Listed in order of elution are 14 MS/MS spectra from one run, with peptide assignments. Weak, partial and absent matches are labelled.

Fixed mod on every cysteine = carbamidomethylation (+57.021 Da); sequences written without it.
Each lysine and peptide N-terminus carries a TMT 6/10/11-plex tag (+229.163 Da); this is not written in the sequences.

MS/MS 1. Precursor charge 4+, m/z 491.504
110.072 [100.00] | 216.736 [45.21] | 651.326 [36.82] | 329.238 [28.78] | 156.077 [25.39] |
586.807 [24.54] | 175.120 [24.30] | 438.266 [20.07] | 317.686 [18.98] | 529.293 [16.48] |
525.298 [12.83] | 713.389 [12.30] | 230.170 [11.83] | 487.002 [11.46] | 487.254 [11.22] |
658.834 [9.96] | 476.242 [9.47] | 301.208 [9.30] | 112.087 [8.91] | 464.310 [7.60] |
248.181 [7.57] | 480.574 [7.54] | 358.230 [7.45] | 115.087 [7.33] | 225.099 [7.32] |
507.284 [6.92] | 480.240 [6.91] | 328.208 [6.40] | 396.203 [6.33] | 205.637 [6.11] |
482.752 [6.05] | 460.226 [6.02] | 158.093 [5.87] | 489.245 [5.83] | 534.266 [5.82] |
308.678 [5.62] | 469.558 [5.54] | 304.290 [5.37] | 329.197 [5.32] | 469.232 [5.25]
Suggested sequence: AHSHEDTSRPAATPTR (very high, 99%)
Bonds covered: 9 of 15
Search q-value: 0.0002
Species: Rattus norvegicus
Ion assignments:
175.12 → y1
308.68 → y6^2
713.39 → y7
529.29 → y10^2
586.81 → y11^2
651.33 → y12^2
480.24 → y13^3
301.21 → b1
438.27 → b2
525.30 → b3
396.20 → b5^2
158.09 → y1-17
507.28 → b3-18
487.00 → p-18^4
487.25 → p-17^4
225.10 → int HS
110.07 → imm H
112.09 → imm R-17
230.17 → intact tag
480.57 → y13^3 iso1

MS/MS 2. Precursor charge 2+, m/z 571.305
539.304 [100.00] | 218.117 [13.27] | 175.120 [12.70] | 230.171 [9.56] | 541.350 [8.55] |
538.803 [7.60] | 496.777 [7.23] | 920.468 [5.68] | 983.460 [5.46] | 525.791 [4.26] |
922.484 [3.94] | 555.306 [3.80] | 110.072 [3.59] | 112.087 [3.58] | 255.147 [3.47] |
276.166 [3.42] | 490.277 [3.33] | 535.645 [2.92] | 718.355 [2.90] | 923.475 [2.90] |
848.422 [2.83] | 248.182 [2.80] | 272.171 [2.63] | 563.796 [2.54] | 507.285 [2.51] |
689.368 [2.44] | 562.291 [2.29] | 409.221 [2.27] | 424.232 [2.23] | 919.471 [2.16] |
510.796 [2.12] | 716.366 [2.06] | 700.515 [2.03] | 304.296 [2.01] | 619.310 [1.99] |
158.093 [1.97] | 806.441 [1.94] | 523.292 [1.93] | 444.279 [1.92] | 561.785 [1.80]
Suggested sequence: GM(+15.99)QGPPGPR (high, 90%)
Bonds covered: 5 of 8
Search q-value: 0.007
Species: Rattus norvegicus
Ion assignments:
175.12 → y1
272.17 → y2
523.29 → y5
562.29 → b3
619.31 → b4
716.37 → b5
158.09 → y1-17
255.15 → y2-17
409.22 → y4-17
806.44 → b7-64
539.30 → p-64^2
112.09 → imm R-17
230.17 → intact tag

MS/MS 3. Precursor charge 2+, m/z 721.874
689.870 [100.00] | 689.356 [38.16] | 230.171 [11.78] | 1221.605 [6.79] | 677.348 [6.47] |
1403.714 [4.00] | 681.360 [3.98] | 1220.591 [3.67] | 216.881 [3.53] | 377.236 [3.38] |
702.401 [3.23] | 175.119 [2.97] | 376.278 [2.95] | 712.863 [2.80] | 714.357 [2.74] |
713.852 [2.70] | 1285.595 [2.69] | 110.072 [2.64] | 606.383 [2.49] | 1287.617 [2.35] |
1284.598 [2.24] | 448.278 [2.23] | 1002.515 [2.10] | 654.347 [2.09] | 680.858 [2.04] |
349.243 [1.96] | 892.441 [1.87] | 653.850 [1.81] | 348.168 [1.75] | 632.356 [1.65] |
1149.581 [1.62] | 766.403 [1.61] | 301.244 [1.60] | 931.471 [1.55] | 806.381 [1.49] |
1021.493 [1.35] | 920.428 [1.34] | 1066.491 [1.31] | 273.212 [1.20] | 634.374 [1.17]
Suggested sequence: FANDENM(+15.99)K (high, 90%)
Bonds covered: 6 of 7
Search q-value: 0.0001
Ion assignments:
376.28 → y1
766.40 → y4
1066.49 → y7
377.24 → b1
448.28 → b2
677.35 → b4
806.38 → b5
920.43 → b6
702.40 → y4-64
931.47 → y6-64
349.24 → a1
892.44 → a6
689.87 → p-64^2
712.86 → p-18^2
230.17 → intact tag

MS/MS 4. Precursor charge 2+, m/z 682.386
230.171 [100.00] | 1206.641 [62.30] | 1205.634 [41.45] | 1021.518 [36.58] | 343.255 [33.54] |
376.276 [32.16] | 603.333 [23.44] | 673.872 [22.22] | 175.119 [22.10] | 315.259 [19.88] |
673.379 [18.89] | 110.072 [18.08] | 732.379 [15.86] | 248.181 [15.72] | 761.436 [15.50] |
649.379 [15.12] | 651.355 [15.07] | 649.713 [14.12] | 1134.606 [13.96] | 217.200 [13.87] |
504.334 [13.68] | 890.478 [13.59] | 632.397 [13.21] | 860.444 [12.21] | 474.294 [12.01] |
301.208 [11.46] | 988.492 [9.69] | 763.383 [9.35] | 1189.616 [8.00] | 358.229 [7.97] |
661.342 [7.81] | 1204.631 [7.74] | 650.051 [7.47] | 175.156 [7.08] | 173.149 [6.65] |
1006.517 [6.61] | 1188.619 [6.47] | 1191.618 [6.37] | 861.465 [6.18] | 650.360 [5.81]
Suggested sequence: IMEEQQK (very high, 99%)
Bonds covered: 6 of 6
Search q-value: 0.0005
Species: Rattus norvegicus
Ion assignments:
376.28 → y1
504.33 → y2
632.40 → y3
761.44 → y4
890.48 → y5
1021.52 → y6
343.26 → b1
474.29 → b2
603.33 → b3
732.38 → b4
860.44 → b5
988.49 → b6
315.26 → a1
673.38 → p-18^2
673.87 → p-17^2
230.17 → intact tag

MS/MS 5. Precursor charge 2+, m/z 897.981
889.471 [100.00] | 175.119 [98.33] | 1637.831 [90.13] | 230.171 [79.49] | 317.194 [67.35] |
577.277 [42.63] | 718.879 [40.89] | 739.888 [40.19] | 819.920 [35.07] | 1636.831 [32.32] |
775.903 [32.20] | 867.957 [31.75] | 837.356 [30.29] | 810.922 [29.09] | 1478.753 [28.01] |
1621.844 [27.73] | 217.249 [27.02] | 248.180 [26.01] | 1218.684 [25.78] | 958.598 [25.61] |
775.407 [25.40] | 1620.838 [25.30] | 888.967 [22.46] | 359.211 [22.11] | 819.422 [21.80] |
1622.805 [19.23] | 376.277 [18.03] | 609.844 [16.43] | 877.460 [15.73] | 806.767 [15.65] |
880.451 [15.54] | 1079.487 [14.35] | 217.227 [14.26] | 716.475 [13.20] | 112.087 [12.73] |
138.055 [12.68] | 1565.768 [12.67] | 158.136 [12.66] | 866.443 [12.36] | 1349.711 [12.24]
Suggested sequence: EKLEMEMEAAR (very high, 99%)
Bonds covered: 8 of 10
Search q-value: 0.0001
Ion assignments:
175.12 → y1
317.19 → y3
577.28 → y5
837.36 → y7
1079.49 → y9
718.88 → y10^2
359.21 → b1
716.48 → b2
958.60 → b4
1218.68 → b6
609.84 → b6^2
1349.71 → b7
1478.75 → b8
739.89 → b8^2
775.41 → b9^2
1620.84 → b10
810.92 → b10^2
888.97 → p-18^2
889.47 → p-17^2
112.09 → imm R-17
230.17 → intact tag
775.90 → b9^2 iso1
1621.84 → b10 iso1

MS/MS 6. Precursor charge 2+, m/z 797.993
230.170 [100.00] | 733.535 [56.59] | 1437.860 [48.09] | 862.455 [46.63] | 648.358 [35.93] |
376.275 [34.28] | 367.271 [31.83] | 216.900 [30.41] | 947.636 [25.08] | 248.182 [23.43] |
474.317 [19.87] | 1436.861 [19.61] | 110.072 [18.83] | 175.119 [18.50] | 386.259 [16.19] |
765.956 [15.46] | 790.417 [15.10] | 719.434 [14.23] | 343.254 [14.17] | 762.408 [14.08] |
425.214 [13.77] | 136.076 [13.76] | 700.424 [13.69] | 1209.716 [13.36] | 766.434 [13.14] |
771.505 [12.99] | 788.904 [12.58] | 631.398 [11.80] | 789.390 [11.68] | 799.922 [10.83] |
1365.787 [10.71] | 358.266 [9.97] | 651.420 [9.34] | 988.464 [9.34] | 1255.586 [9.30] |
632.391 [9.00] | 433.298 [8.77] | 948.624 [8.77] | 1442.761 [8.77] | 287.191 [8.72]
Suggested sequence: GVFDVDKK (very high, 99%)
Bonds covered: 5 of 7
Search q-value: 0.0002
Species: Rattus norvegicus
Ion assignments:
376.28 → y1
733.54 → y2
947.64 → y4
474.32 → y4^2
1209.72 → y6
287.19 → b1
386.26 → b2
648.36 → b4
862.46 → b6
358.27 → a2
230.17 → intact tag

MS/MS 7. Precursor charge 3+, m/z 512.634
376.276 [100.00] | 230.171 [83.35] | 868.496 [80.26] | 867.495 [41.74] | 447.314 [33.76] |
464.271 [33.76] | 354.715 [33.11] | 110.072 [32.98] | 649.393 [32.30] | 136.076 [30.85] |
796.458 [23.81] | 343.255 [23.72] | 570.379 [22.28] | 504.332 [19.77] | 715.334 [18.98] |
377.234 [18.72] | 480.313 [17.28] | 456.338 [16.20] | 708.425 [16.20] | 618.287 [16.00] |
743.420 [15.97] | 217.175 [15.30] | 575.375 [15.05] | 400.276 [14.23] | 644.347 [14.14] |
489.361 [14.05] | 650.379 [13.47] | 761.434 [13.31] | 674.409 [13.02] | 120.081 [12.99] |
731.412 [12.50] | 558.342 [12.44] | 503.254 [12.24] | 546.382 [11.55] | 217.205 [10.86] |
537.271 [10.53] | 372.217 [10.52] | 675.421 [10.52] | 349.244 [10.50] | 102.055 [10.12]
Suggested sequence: SFPLSAEQAK (very high, 99%)
Bonds covered: 6 of 9
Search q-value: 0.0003
Species: Rattus norvegicus
Ion assignments:
376.28 → y1
447.31 → y2
575.38 → y3
464.27 → b2
674.41 → b4
761.43 → b5
558.34 → y3-17
102.06 → imm E
120.08 → imm F
230.17 → intact tag

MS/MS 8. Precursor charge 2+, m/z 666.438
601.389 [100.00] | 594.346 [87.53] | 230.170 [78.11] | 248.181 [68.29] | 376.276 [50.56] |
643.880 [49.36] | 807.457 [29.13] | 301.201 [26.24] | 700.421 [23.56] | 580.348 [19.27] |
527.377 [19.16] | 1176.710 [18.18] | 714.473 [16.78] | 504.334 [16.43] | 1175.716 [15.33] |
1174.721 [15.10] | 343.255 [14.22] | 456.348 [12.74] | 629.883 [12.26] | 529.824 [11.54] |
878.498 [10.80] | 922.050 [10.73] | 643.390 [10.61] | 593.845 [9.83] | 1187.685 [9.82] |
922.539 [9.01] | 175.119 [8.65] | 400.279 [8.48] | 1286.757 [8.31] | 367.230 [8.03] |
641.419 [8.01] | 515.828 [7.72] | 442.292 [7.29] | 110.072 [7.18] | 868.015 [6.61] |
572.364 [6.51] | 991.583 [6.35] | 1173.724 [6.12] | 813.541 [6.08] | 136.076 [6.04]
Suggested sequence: AVIQLTTK (moderate, 75%)
Ion assignments:
376.28 → y1
301.20 → b1
400.28 → b2
641.42 → b4
230.17 → intact tag

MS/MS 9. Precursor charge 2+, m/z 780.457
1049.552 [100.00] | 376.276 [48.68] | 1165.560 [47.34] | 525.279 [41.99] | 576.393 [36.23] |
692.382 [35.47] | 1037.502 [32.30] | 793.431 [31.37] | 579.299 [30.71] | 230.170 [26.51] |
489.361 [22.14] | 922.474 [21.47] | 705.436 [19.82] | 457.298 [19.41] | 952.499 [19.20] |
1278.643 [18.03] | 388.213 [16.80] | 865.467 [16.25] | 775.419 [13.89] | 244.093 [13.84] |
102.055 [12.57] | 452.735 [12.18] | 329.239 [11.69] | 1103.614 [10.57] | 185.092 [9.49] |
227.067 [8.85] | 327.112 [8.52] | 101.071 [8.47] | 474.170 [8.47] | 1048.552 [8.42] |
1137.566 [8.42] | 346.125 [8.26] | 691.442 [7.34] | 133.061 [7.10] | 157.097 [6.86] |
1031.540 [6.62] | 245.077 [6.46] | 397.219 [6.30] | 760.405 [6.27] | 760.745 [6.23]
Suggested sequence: VQPPSMPAFK (high, 90%)
Bonds covered: 3 of 9
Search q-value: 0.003
Species: Rattus norvegicus
Ion assignments:
376.28 → y1
1103.61 → y8
329.24 → b1
457.30 → b2
101.07 → imm Q
230.17 → intact tag

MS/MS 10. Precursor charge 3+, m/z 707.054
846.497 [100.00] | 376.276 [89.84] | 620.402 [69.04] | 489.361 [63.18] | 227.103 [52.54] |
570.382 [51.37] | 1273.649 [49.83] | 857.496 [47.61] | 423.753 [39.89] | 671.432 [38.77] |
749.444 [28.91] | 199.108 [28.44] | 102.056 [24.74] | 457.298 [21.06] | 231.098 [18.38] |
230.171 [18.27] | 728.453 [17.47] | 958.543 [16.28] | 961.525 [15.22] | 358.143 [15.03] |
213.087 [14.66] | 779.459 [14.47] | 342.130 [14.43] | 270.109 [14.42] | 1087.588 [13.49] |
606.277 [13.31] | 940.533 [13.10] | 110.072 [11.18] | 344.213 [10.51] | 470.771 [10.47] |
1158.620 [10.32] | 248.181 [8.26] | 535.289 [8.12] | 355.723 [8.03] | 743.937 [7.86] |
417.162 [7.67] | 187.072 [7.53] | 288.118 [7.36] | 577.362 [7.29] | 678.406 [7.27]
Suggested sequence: NLLTGETEADPEMIK (very high, 99%)
Bonds covered: 14 of 14
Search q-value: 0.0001
Species: Rattus norvegicus
Ion assignments:
376.28 → y1
489.36 → y2
620.40 → y3
749.44 → y4
846.50 → y5
423.75 → y5^2
961.53 → y6
344.21 → b1
457.30 → b2
570.38 → b3
671.43 → b4
728.45 → b5
857.50 → b6
958.54 → b7
1087.59 → b8
1158.62 → b9
1273.65 → b10
940.53 → b7-18
187.07 → int GE
199.11 → int PE-28
213.09 → int DP
227.10 → int PE
231.10 → int ET
270.11 → int TGE-18
288.12 → int TGE
342.13 → int DPE
358.14 → int PEM
417.16 → int GETE
102.06 → imm E
230.17 → intact tag

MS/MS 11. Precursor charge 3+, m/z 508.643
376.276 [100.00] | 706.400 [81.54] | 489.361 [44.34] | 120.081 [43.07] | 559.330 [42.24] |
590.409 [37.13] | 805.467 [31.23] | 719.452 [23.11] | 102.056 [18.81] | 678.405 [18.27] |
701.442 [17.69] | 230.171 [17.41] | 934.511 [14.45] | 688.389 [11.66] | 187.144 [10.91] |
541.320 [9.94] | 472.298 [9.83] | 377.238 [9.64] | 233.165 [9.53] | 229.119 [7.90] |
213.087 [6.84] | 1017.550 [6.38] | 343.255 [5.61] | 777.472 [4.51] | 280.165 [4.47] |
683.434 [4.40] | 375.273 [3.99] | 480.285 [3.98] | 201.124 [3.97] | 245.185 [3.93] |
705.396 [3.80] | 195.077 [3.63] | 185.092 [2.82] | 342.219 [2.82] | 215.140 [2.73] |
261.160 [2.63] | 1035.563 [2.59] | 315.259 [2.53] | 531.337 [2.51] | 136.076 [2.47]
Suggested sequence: IESFVETLK (very high, 99%)
Bonds covered: 8 of 8
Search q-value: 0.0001
Species: Rattus norvegicus
Ion assignments:
376.28 → y1
489.36 → y2
245.19 → y2^2
590.41 → y3
719.45 → y4
343.26 → b1
472.30 → b2
559.33 → b3
706.40 → b4
805.47 → b5
934.51 → b6
1035.56 → b7
701.44 → y4-18
541.32 → b3-18
688.39 → b4-18
1017.55 → b7-18
315.26 → a1
531.34 → a3
678.41 → a4
777.47 → a5
187.14 → int TL-28
201.12 → int VE-28
215.14 → int TL
229.12 → int VE
102.06 → imm E
120.08 → imm F
230.17 → intact tag

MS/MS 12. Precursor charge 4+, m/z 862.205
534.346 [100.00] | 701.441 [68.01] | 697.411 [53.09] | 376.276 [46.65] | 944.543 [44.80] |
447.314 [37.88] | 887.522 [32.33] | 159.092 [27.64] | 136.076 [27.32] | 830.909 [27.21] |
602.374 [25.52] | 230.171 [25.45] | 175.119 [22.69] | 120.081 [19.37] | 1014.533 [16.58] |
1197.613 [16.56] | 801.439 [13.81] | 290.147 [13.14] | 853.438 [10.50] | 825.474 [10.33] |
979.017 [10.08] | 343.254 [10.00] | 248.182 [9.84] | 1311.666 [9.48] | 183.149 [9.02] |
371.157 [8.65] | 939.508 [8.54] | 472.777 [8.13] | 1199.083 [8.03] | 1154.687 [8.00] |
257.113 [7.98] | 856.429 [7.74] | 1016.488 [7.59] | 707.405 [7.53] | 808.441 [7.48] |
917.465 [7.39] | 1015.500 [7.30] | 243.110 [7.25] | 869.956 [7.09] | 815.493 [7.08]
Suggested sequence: ITSAVWGPLGECIIAGHESGELNQYSAK (high, 90%)
Bonds covered: 13 of 27
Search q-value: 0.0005
Species: Rattus norvegicus
Ion assignments:
376.28 → y1
447.31 → y2
534.35 → y3
697.41 → y4
825.47 → y5
939.51 → y6
343.25 → b1
602.37 → b4
701.44 → b5
887.52 → b6
944.54 → b7
1154.69 → b9
1197.61 → b21^2
808.44 → y5-17
243.11 → int NQ
136.08 → imm Y
159.09 → imm W
230.17 → intact tag

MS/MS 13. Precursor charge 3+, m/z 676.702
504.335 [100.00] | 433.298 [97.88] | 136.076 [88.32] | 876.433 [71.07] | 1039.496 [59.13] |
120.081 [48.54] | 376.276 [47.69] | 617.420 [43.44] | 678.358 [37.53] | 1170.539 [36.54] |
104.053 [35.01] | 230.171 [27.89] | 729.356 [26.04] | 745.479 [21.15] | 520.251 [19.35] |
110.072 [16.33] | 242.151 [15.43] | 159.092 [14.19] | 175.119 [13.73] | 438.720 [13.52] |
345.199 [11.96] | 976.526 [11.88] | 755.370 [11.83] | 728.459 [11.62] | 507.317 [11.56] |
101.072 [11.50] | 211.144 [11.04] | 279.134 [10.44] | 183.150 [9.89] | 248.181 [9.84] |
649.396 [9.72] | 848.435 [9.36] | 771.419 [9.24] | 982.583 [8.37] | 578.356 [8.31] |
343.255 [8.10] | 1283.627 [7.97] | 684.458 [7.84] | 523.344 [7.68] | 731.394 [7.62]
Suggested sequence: DPETGFYMLQLAGK (very high, 99%)
Bonds covered: 10 of 13
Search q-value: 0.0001
Species: Rattus norvegicus
Ion assignments:
376.28 → y1
433.30 → y2
504.34 → y3
617.42 → y4
745.48 → y5
345.20 → b1
729.36 → b5
876.43 → b6
1039.50 → b7
1170.54 → b8
1283.63 → b9
728.46 → y5-17
848.44 → a6
242.15 → int LQ
101.07 → imm Q
104.05 → imm M
120.08 → imm F
136.08 → imm Y
230.17 → intact tag

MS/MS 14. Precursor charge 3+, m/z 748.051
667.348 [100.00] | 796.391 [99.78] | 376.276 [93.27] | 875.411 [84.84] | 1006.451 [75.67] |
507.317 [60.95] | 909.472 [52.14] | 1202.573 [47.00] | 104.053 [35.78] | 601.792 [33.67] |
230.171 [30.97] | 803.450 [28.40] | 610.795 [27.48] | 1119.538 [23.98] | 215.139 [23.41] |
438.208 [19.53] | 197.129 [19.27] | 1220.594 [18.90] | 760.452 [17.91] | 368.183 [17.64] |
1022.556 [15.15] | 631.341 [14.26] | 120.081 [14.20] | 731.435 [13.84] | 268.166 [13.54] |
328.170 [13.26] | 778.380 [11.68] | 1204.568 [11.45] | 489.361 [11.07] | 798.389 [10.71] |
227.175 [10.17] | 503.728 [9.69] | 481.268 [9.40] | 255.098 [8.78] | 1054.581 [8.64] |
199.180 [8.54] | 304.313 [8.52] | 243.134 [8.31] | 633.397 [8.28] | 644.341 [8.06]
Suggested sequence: WSQEDMLTLLECMK (very high, 99%)
Bonds covered: 10 of 13
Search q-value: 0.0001
Species: Rattus norvegicus
Ion assignments:
376.28 → y1
507.32 → y2
667.35 → y3
796.39 → y4
909.47 → y5
1022.56 → y6
631.34 → b3
875.41 → b5
1006.45 → b6
1119.54 → b7
1220.59 → b8
778.38 → y4-18
1202.57 → b8-18
197.13 → int LT-18
199.18 → int LL-28
215.14 → int LT
227.18 → int LL
243.13 → int LE
104.05 → imm M
230.17 → intact tag

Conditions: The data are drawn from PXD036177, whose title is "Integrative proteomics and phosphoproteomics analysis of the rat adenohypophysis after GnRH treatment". Organism: Rattus norvegicus. Conditions of this sample: material: adenohypophysis; multiplexed conditions: negative control and GnRH (gonadorelin) treated. Protein cleavage by trypsin. Which instrument and fragmentation? Q Exactive HF and HCD.